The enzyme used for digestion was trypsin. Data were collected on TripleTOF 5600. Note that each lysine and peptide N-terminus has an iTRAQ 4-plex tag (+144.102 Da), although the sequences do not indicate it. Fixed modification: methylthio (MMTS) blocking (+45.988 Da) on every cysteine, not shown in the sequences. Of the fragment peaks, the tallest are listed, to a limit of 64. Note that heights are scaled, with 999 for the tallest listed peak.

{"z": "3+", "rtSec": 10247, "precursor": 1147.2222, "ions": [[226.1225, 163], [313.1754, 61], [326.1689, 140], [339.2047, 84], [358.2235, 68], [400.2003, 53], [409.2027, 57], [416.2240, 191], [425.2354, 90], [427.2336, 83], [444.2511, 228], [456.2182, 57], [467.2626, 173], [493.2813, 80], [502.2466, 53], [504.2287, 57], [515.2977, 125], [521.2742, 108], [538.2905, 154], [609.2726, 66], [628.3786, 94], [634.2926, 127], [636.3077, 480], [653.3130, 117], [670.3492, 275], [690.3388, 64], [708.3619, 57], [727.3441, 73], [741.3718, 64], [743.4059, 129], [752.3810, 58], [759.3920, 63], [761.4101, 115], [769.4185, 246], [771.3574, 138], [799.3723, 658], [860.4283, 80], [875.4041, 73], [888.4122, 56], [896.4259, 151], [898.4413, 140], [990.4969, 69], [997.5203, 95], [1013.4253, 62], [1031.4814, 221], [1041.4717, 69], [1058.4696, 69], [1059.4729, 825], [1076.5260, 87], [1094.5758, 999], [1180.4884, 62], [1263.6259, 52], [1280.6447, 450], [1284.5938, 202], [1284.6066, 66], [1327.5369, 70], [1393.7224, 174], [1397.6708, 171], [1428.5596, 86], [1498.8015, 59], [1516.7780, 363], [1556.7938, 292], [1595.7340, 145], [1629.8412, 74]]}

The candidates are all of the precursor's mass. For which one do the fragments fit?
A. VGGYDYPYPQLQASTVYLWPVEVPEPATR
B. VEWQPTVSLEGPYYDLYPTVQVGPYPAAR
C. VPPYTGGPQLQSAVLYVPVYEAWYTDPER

Option: A; peptide: VGGYDYPYPQLQASTVYLWPVEVPEPATR.

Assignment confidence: high, 90%
Peak labels:
- int(PVE), 326.1689
- b3, 358.2235
- int(PVEV), 425.2354
- y4-NH3, 427.2336
- y4, 444.2511
- a4, 493.2813
- b4, 521.2742
- int(PQLQA), 538.2905
- b5, 636.3077
- y6-NH3, 653.3130
- y6, 670.3492
- y7-NH3, 752.3810
- y7, 769.4185
- b6, 799.3723
- b7, 896.4259
- y8, 898.4413
- y9, 997.5203
- a8, 1031.4814
- b8-H2O, 1041.4717
- b8, 1059.4729
- y10, 1094.5758
- y11-NH3, 1263.6259
- y11, 1280.6447
- b10, 1284.6066
- y12, 1393.7224
- b11, 1397.6708
- y13, 1556.7938